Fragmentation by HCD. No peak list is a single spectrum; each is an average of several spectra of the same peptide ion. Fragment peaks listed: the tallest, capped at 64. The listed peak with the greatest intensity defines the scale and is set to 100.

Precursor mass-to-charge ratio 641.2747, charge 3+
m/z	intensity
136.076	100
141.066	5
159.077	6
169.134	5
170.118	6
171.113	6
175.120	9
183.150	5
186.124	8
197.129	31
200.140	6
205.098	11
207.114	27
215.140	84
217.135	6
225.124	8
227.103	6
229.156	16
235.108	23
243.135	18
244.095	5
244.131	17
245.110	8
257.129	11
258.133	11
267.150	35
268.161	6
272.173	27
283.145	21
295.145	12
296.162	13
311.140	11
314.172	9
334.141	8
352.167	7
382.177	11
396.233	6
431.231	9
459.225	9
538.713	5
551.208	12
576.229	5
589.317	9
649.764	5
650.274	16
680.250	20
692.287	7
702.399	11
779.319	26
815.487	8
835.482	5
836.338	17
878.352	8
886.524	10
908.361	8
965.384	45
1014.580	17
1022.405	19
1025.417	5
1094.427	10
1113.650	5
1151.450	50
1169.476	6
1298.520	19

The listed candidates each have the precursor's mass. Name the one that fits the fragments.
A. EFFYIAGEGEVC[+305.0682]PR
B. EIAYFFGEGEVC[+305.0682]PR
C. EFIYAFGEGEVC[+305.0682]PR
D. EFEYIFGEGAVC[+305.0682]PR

B: EIAYFFGEGEVC[+305.0682]PR. b and y ions that find a matching peak: 9 for A, 13 for B, 11 for C and 4 for D.

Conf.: 0.99
Marked peaks: 175.120 -> y1 +R, 272.173 -> y2 +P, 680.250 -> y3 +C[+305.0682], 779.319 -> y4 +V, 908.361 -> y5 +E, 965.384 -> y6 +G, 1094.427 -> y7 +E, 1151.450 -> y8 +G, 576.229 -> y8^2, 1298.520 -> y9 +F, 649.764 -> y9^2, 243.135 -> b2 +EI, 314.172 -> b3 +A, 538.713 -> y7-H2O^2, 225.124 -> b2-H2O, 296.162 -> b3-H2O, 459.225 -> b4-H2O, 215.140 -> a2, 205.098 -> internal FG, 207.114 -> internal AY-CO, 235.108 -> internal AY, 244.095 -> internal GEG, 267.150 -> internal FF-CO, 283.145 -> internal YF-CO, 295.145 -> internal FF, 311.140 -> internal YF, 334.141 -> internal FGE, 352.167 -> internal FFG, 382.177 -> internal AYF, 136.076 -> imm Y